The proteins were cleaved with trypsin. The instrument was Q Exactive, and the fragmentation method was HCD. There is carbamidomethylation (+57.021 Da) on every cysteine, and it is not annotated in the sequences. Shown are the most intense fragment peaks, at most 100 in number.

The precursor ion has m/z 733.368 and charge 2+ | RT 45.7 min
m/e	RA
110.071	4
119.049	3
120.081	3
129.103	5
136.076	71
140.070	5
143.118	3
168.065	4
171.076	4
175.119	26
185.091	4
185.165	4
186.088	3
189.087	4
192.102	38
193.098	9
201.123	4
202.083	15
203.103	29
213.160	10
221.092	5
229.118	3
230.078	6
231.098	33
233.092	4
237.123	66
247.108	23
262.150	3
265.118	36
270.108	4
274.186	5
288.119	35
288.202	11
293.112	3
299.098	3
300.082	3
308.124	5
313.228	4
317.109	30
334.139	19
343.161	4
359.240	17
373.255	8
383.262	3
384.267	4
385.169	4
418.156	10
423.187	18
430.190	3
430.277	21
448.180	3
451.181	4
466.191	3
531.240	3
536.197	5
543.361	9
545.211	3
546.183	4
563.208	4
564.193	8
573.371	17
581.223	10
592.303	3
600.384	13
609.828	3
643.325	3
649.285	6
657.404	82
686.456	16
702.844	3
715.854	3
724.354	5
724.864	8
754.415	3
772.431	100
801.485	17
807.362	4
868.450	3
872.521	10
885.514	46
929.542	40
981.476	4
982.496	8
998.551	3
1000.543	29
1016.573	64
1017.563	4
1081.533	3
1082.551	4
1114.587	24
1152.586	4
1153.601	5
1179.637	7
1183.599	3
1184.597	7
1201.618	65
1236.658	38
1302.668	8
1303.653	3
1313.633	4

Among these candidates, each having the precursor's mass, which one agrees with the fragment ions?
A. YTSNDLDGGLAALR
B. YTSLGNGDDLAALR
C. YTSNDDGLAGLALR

Final answer: A, YTSNDLDGGLAALR.

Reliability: 0.99
Assignments:
136.076 immonium Y
171.076 TS-H2O internal
175.119 y1
189.087 TS internal
201.123 DL-CO internal
202.083 SN internal
229.118 DL internal
230.078 ND internal
237.123 a2
247.108 b2-H2O
265.118 b2
288.202 y2
299.098 SND-H2O internal
317.109 SND internal
334.139 b3-H2O
343.161 NDL internal
359.240 y3
418.156 TSND internal
430.190 SNDL internal
430.277 y4
448.180 b4-H2O
466.191 b4
543.361 y5
563.208 b5-H2O
564.193 b5-NH3
581.223 b5
592.303 y12-H2O++
600.384 y6
643.325 y13-NH3++
657.404 y7
754.415 y8-H2O
772.431 y8
885.514 y9
1000.543 y10
1114.587 y11
1183.599 y12-H2O
1184.597 y12-NH3
1201.618 y12
1302.668 y13
Probably mixed in: TEGYSGADISIVVR, charge 2, m/z 733.88; its peaks: b2 231.098, y2 274.186, b3 288.119, y3 373.255, b4 451.181, y5 573.371, y6 686.456, y7 801.485, y8 872.521, y9 929.542, y10 1016.573, y11 1179.637, y12 1236.658